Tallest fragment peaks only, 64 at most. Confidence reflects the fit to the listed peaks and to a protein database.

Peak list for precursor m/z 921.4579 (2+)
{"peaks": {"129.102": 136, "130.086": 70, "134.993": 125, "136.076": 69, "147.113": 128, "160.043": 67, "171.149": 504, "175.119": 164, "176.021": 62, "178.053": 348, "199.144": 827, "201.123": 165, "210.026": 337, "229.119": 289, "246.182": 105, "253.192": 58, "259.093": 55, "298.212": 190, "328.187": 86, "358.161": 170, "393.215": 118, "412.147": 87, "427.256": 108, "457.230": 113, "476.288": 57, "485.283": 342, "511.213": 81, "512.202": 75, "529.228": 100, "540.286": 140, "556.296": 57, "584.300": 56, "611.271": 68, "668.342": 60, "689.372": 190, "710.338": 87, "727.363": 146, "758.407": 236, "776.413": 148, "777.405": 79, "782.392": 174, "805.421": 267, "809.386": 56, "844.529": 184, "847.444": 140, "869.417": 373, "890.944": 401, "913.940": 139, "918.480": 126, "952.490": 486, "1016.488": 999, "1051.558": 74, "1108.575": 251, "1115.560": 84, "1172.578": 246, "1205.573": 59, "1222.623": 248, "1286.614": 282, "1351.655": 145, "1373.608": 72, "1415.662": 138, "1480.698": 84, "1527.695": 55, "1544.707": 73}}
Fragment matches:
129.102 y1-H2O
130.086 y1-NH3
147.113 y1
171.149 a2
199.144 b2
201.123 int. VE-CO
229.119 int. VE
246.182 y2
259.093 int. EE
298.212 b3
328.187 int. VVE
358.161 int. VEE
393.215 y3
427.256 b4
457.230 int. VVEE
476.288 y4-CH4SO
540.286 y4
556.296 b5
668.342 y5
710.338 b7-NH3
727.363 b7
782.392 y6
805.421 y7-CH4SO
869.417 y7
952.490 y8-CH4SO
1016.488 y8
1051.558 y9-CH4SO
1108.575 y10-CH4SO
1115.560 y9
1172.578 y10
1222.623 y11-CH4SO
1286.614 y11
1415.662 y12
1480.698 y13-CH4SO
1527.695 y13-NH3
1544.707 y13
Leading candidate: VVVEENGVFSNQFM[Oxidation]VK
Confidence: confident
PTMs: oxidation on M14
Theoretical neutral mass: 1840.9029 Da
Share of listed intensity explained: 65%
Bond coverage: 14 of 15
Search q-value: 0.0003
Protein's organism: Saccharomyces cerevisiae
Precursor neutral mass: 1840.901 Da
Residues the ladder does not order: none

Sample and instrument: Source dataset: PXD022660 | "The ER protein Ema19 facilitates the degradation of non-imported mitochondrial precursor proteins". The study's record names Chlamydomonas reinhardtii and Saccharomyces cerevisiae. Experimental condition: material: cell lysate; medium: full medium with 2% glucose; extract: GFP-Trap co-immunoprecipitation, on-bead tryptic digest. Digested with trypsin. The measurements were made on Q Exactive HF. Fragments with a clear isotope pattern were recalculated as singly charged ions.